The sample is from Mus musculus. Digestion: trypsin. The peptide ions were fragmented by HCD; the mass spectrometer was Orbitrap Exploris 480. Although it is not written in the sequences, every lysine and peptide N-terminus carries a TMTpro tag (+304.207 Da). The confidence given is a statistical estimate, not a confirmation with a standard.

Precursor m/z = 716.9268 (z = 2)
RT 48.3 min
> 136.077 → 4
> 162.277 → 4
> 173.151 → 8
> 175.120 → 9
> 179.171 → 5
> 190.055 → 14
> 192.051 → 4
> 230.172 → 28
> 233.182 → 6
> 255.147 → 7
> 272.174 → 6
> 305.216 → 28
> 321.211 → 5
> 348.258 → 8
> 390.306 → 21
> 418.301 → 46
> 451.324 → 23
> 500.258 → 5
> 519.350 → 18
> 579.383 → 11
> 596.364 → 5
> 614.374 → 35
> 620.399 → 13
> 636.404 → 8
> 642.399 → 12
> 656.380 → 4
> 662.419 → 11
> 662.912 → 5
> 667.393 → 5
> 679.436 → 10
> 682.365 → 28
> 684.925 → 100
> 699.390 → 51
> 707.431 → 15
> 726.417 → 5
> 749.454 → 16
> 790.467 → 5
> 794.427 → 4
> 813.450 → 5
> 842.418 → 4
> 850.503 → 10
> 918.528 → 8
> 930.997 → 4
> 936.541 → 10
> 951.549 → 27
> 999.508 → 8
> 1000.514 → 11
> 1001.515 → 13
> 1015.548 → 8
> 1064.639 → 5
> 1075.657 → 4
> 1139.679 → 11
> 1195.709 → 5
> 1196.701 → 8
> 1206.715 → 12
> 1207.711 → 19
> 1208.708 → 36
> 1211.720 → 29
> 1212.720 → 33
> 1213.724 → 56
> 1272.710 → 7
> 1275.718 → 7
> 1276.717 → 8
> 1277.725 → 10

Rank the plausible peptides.
ITTSM[+15.9949]QK (99%)

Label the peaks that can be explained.
- cleaved tag, 305.216
- a1, 390.306
- b1, 418.301
- y1, 451.324
- b2, 519.350
- y2, 579.383
- b3, 620.399
- y3-CH4SO, 662.419
- a4, 679.436
- p-CH4SO++, 684.925
- b4, 707.431
- y3, 726.417
- y4-CH4SO, 749.454
- b5-CH4SO, 790.467
- y4, 813.450
- y5-CH4SO, 850.503
- b6-CH4SO, 918.528
- y6-CH4SO, 951.549
- y6, 1015.548